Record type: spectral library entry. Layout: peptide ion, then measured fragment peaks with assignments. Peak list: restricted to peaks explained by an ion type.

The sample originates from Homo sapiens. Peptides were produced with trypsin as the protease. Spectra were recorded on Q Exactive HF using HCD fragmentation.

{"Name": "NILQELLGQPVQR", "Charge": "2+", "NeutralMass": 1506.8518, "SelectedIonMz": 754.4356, "peakList": [[158.093, 42, "y1-NH3"], [169.134, 76, "internal PV-CO"], [175.119, 286, "y1"], [186.088, 74, "internal GQ"], [197.129, 91, "internal PV"], [199.181, 60, "internal IL-CO"], [200.140, 956, "a2"], [227.176, 51, "internal IL"], [228.135, 584, "b2"], [240.098, 42, "internal QE-H2O"], [242.150, 222, "internal LQ"], [258.108, 132, "internal QE"], [286.151, 117, "y2-NH3"], [303.178, 89, "y2"], [323.208, 47, "b3-H2O"], [324.191, 37, "b3-NH3"], [325.188, 105, "internal QPV"], [341.219, 257, "b3"], [353.182, 51, "internal LQE-H2O"], [371.193, 260, "internal LQE"], [469.277, 34, "b4"], [482.273, 237, "y4-NH3"], [484.276, 65, "internal ILQE"], [499.299, 701, "y4"], [581.294, 79, "b5-NH3"], [598.319, 88, "b5"], [610.332, 56, "y5-NH3"], [627.358, 111, "y5"], [667.355, 48, "y6-NH3"], [684.379, 999, "y6"], [694.381, 35, "b6-NH3"], [711.406, 34, "b6"], [797.464, 564, "y7"], [910.549, 379, "y8"], [1021.587, 43, "y9-H2O"], [1039.592, 392, "y9"], [1149.642, 53, "y10-H2O"], [1150.627, 122, "y10-NH3"], [1167.651, 282, "y10"], [1280.735, 194, "y11"]]}
Probability correct: 99%

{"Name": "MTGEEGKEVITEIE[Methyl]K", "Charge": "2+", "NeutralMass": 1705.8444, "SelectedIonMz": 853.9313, "peakList": [[129.103, 860, "y1-H2O"], [130.087, 387, "y1-NH3"], [147.113, 525, "y1"], [159.077, 143, "internal TG"], [186.125, 171, "internal GK"], [187.072, 261, "internal GE"], [205.101, 406, "a2"], [215.086, 145, "b2-H2O"], [231.098, 241, "internal TE"], [233.096, 427, "b2"], [240.135, 123, "internal KE-H2O"], [258.146, 335, "internal KE"], [272.108, 275, "b3-H2O"], [272.161, 999, "y2-H2O"], [288.120, 290, "internal TGE"], [290.121, 133, "b3"], [290.172, 843, "y2"], [316.115, 269, "internal GEE"], [326.171, 146, "internal ITE-H2O"], [344.184, 203, "internal ITE"], [391.167, 147, "a4"], [403.256, 478, "y3"], [417.163, 203, "internal TGEE"], [419.161, 230, "b4"], [532.302, 249, "y4"], [548.208, 140, "b5"], [579.281, 136, "b11-H2O 2+"], [633.348, 666, "y5"], [733.323, 169, "b7"], [737.891, 325, "y13 2+"], [746.436, 475, "y6"], [788.413, 354, "y14 2+"], [844.353, 204, "b8-H2O"], [845.510, 371, "y7"], [862.362, 338, "b8"], [961.432, 402, "b9"], [974.545, 569, "y8"], [1074.525, 333, "b10"], [1102.641, 149, "y9"], [1159.661, 579, "y10"], [1286.610, 163, "b12-H2O"], [1288.696, 304, "y11"], [1304.612, 341, "b12"], [1474.769, 212, "y13"]]}
Probability correct: 90%

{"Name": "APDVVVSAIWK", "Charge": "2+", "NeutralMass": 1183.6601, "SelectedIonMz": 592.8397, "peakList": [[129.103, 306, "y1-H2O"], [130.087, 170, "y1-NH3"], [141.103, 328, "a2"], [147.113, 273, "y1"], [159.092, 305, "W immonium"], [169.098, 212, "b2"], [185.093, 198, "internal PD-CO"], [185.129, 111, "internal AI"], [187.108, 168, "internal VS"], [213.088, 999, "internal PD"], [215.104, 100, "internal DV"], [240.135, 103, "internal VSA-H2O"], [258.146, 111, "internal VSA"], [272.162, 72, "internal SAI"], [284.125, 673, "b3"], [312.157, 522, "internal PDV"], [314.171, 94, "internal DVV"], [333.193, 747, "y2"], [357.214, 106, "internal VVSA"], [371.230, 150, "internal VSAI"], [411.225, 158, "internal PDVV"], [446.279, 134, "y3"], [482.264, 81, "b5"], [517.317, 114, "y4"], [557.318, 157, "y10 2+"], [604.346, 372, "y5"], [703.418, 657, "y6"], [802.485, 693, "y7"], [901.555, 265, "y8"], [1016.583, 361, "y9"]]}
Probability correct: 99%